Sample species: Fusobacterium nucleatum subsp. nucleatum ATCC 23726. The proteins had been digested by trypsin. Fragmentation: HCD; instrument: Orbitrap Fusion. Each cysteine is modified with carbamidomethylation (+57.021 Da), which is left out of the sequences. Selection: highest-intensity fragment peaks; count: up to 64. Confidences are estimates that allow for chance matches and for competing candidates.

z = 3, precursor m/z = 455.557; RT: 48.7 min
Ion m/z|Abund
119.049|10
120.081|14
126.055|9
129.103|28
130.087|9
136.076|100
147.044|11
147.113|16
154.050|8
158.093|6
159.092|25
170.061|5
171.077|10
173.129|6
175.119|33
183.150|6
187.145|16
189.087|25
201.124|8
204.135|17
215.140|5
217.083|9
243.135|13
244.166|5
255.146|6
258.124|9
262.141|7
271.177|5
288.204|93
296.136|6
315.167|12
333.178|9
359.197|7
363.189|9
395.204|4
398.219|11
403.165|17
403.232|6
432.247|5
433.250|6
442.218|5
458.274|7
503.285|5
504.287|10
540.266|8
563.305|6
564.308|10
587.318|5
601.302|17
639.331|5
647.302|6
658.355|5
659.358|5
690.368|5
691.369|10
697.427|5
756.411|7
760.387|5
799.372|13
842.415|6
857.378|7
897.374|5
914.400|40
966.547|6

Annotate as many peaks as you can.
y1 = 175.119, y2 = 288.204, y3 = 403.232, y5 = 647.302, y6 = 760.387, y10++ = 601.302, y1-NH3 = 158.093, y2-NH3 = 271.177, int GNNR = 442.218, imm(Y) = 136.076

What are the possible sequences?
YGNNRIEDDIR - very high, 99%

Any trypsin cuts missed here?
Missed cleavage count: 1; located after R5.

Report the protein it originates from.
Organic solvent tolerance protein OstA (HMPREF0397_0253, D5RAL8), residues 896 to 906.

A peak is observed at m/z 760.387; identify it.
The m/z 760.387 peak is y6, meaning the last 6 residues (IEDDIR), charge 1+.